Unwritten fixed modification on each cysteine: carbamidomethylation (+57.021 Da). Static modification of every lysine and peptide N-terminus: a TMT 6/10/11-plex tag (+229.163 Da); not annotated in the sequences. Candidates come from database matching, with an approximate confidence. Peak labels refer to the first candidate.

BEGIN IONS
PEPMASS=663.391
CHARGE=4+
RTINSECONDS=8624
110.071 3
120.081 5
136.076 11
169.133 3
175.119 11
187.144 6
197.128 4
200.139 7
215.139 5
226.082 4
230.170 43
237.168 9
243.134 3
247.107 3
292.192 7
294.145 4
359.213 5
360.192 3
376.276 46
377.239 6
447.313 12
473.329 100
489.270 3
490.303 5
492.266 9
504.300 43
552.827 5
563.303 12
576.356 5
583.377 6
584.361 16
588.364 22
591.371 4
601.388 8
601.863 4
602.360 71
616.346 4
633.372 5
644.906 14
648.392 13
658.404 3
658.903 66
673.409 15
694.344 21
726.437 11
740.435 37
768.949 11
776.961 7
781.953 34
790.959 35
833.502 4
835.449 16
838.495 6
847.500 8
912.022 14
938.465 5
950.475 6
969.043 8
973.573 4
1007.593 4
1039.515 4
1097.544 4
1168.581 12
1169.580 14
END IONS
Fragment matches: 376.276 [y1]; 473.329 [y2]; 237.168 [y2^2+]; 601.388 [y3]; 359.213 [b1]; 563.303 [b3]; 1007.593 [b5]; 504.300 [b5^2+]; 552.827 [b6^2+]; 602.360 [b7^2+]; 658.903 [b8^2+]; 740.435 [b9^2+]; 790.959 [b10^2+]; 847.500 [b11^2+]; 912.022 [b12^2+]; 969.043 [b13^2+]; 583.377 [y3-H2O]; 584.361 [y3-NH3]; 781.953 [b10-H2O^2+]; 838.495 [b11-H2O^2+]; 169.133 [int. PV-CO]; 187.144 [int. TL-CO]; 197.128 [int. PV]; 215.139 [int. TL]; 243.134 [int. LE]; 120.081 [Imm-F]; 136.076 [Imm-Y]; 230.170 [cleaved tag]
Putative peptide: EGFSKPVIYTLENIQPK, near certain, 99%
Mods: only the fixed ones; Theoretical neutral mass: 2649.5350 Da; Backbone bonds with an ion: 14 of 16; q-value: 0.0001; Residues the ladder does not order: G2-F3, S4-K5
Probably mixed in: FDAMPFTLR, 2+, precursor 663.86. Ions: 175.119 [y1]; 492.266 [b2]; 633.372 [y5]; 694.344 [b4]; 835.449 [y7]; 938.465 [b6]; 950.475 [y8]; 1039.515 [b7]

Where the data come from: Taxon: Sus scrofa domesticus. Sample conditions: material: lung tissue; tmt mix: control and hydrogen sulfide inhalation lung samples; fraction: fraction 4. The digest was prepared with trypsin. Tandem mass spectra were obtained on Orbitrap Fusion Lumos by means of HCD fragmentation.